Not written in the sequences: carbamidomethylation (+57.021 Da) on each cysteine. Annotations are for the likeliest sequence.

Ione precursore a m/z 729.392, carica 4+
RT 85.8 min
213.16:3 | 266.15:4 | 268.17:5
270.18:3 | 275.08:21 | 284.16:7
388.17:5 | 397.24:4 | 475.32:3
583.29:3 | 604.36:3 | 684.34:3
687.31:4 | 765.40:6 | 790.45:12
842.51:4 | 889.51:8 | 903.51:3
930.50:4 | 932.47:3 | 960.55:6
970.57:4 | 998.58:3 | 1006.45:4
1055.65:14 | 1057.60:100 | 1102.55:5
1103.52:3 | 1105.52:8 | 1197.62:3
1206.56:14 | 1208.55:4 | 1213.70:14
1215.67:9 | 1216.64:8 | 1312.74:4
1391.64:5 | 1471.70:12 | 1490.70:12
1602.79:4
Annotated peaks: y4 at 475.32, y5 +E at 604.36, y6 +W at 790.45, y7 +V at 889.51, y8 +A at 960.55, y9 +P at 1057.60, y11 +GV at 1213.70, y12 +V at 1312.74, b2 +NC at 275.08, b3 +L at 388.17, b9 at 1105.52, b10 +T at 1206.56, b14 at 1602.79, b12-NH3^2+ at 687.31, b13-H2O at 1471.70, internal VL at 213.16, internal PSV-H2O at 266.15, internal VPA at 268.17, internal LVG at 270.18, internal PSV at 284.16, internal PSVL at 397.24, internal PAVWE at 583.29, internal PAVWET at 684.34
Best hit: NCLGDIREFTPSVLVGVPAVWETVKK [0.90]
Modified residues: only the fixed ones
Formula: C132H212N34O38S
Calculated monoisotopic mass: 2913.5422 Da
Intensity explained: 73%
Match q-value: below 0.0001

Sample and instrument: Sample species: Sordaria macrospora. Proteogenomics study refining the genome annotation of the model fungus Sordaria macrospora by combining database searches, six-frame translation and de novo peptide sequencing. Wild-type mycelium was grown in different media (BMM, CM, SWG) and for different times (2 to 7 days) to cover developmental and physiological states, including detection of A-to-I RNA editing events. Sample conditions: strain: R19027 (wild type); genotype: wild type; genome: PRJNA391581; material: mycelium; time: 7 days; medium: BMM liquid medium; method: trypsin digestion, pH 8. Protease used: trypsin.